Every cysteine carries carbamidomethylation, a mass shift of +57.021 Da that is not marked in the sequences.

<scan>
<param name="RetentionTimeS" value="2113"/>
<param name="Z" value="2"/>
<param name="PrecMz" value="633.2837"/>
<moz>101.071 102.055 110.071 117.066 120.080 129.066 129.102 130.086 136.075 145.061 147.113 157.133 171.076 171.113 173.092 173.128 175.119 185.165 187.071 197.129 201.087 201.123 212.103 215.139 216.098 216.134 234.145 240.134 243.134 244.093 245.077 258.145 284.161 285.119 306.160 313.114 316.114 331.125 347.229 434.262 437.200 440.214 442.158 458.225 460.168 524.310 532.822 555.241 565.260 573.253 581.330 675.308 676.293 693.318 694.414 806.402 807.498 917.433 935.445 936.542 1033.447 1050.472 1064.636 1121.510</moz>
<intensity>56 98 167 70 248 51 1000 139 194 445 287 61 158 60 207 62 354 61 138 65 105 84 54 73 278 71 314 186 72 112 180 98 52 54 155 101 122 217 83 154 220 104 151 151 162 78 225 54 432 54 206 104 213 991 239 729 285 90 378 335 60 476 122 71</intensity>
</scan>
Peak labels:
* 175.119 = y_1 +R
* 306.160 = y_2 +M
* 437.200 = y_3 +M
* 565.260 = y_4 +Q
* 693.318 = y_5 +Q
* 806.402 = y_6 +I
* 935.445 = y_7 +E
* 1050.472 = y_8 +D
* 1121.510 = y_9 +A
* 145.061 = b_2 +SG
* 216.098 = b_3 +A
* 331.125 = b_4 +D
* 460.168 = b_5 +E
* 573.253 = b_6 +I
* 676.293 = y_5-NH3
* 917.433 = y_7-H2O
* 1033.447 = y_8-NH3
* 313.114 = b_4-H2O
* 442.158 = b_5-H2O
* 555.241 = b_6-H2O
* 117.066 = a_2
* 129.066 = int GA
* 187.071 = int AD
* 215.139 = int EI-CO
* 243.134 = int EI
* 244.093 = int GAD
* 245.077 = int DE
* 316.114 = int ADE
* 101.071 = imm. Q
* 102.055 = imm. E
Potential peptides:
1) SGADEIQQMMR, probability 99%
Mods: none | Formula: C49H84N16O19S2 | Calculated mass: 1264.5540 Da | Mass error: -0.9 ppm | Measured neutral mass: 1264.553 Da | Order not fixed by the main ion series: S1-G2
Likely co-fragmented peptide: AEKELLFSLSK [z=2] - y_1 147.113, b_2 201.087, y_2 234.145, y_3 347.229, y_4 434.262, b_4 458.225, y_5 581.330, y_6 694.414, y_7 807.498, y_8 936.542, y_9 1064.636

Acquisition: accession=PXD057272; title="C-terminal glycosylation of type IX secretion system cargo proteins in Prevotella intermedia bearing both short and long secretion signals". The sample derives from Prevotella intermedia ATCC 25611 = DSM 20706. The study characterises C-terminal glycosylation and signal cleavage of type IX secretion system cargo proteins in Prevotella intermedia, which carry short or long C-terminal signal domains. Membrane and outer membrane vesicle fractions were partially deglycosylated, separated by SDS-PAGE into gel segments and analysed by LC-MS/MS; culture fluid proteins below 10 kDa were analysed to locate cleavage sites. Digestion: trypsin. Acquired on Orbitrap Fusion Lumos.